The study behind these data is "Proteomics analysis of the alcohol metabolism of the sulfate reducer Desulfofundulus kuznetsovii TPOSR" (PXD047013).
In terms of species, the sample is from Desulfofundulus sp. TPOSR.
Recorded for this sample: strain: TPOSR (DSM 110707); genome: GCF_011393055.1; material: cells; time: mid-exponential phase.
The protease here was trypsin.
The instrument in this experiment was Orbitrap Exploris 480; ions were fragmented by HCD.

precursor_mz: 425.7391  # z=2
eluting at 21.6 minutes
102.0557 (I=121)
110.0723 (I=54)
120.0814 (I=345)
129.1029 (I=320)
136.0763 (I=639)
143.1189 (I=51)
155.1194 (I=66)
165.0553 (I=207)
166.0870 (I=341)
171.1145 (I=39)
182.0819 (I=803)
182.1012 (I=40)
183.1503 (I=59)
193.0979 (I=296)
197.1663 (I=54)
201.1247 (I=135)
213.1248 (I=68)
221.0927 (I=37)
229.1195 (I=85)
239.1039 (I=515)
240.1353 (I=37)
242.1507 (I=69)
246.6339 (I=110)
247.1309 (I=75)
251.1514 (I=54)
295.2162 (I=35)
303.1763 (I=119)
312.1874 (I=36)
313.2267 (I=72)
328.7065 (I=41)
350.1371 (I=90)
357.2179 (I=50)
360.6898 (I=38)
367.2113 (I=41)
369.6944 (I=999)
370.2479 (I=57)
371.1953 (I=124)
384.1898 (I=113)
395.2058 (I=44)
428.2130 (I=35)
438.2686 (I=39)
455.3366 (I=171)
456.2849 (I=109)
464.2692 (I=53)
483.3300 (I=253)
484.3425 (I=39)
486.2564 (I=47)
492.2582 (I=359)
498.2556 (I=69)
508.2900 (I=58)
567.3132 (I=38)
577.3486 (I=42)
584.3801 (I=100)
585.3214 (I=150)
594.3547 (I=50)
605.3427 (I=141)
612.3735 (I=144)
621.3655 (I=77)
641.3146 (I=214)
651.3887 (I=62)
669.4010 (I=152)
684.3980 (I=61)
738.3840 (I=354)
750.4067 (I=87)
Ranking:
* KIAGLEGY [0.98]
Formula: C39H63N9O12; Calculated monoisotopic mass: 849.4596 Da; Precursor mass error: +4.7 ppm; Precursor neutral mass: 849.464 Da; Cleavage: one end was not made by the enzyme
Fragment assignments: 102.0557 (E immonium), 136.0763 (Y immonium), 182.0819 (y1), 221.0927 (y2-H2O), 239.1039 (y2), 242.1507 (int. IAG), 295.2162 (b3-H2O), 313.2267 (b3), 350.1371 (y3-H2O), 370.2479 (b4), 371.1953 (int. AGLE), 455.3366 (a5), 483.3300 (b5), 584.3801 (a6), 594.3547 (b6-H2O), 612.3735 (b6), 651.3887 (b7-H2O), 669.4010 (b7)